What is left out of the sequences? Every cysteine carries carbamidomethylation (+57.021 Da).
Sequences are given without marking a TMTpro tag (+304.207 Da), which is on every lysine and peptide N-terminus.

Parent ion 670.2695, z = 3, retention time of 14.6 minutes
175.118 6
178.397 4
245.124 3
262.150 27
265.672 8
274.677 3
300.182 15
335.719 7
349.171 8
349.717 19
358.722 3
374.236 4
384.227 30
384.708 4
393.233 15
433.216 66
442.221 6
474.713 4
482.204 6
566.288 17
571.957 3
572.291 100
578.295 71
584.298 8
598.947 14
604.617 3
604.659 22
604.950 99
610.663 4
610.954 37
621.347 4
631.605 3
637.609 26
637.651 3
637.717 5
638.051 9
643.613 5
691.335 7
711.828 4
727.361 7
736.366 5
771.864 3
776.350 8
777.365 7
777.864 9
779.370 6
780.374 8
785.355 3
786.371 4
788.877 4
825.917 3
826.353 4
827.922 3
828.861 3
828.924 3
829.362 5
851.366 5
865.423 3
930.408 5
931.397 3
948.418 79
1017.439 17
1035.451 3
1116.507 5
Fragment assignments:
y1 175.12
y2 262.15
y6 691.34
y7 851.37
y8 948.42
y8²⁺ 474.71
y2-NH3 245.12
y8-H2O 930.41
y8-NH3 931.40
y9-H3PO4 1017.44
y10-H3PO4 1116.51
b2-H3PO4²⁺ 265.67
b3-H3PO4²⁺ 349.17
b5-H3PO4²⁺ 482.20
prec-H3PO4³⁺ 637.61
Possible sequences: {"S[+79.9663]RS[+79.9663]VS[+79.9663]PCSNVESR": "99%"}
Molecular formula: C64[13C]7H125N22[15N]2O35P3S; Calculated mass: 2007.7848 Da; Precursor error: +0.9 ppm; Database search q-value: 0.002; Source protein: Serine/arginine repetitive matrix protein 2 (SRRM2, Q9UQ35); Position in protein: 950-962; Taxon: Homo sapiens; Order taken from the database: S1-S5, S8-E11

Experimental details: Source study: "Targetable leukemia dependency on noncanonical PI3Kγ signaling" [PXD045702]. organism=Homo sapiens. The study examines the dependency of acute leukemia cells on noncanonical PI3Kγ signaling, including PAK1 as a substrate, and the effects of the PI3Kγ inhibitor eganelisib. These runs are two injections of one TMTpro-18plex multiplexed phosphopeptide-enriched sample, so the conditions are mixed within each run. Sample conditions: extract: phosphopeptide enrichment (Fe-NTA). Proteins were digested with trypsin. Instrument: Orbitrap Fusion Lumos, HCD.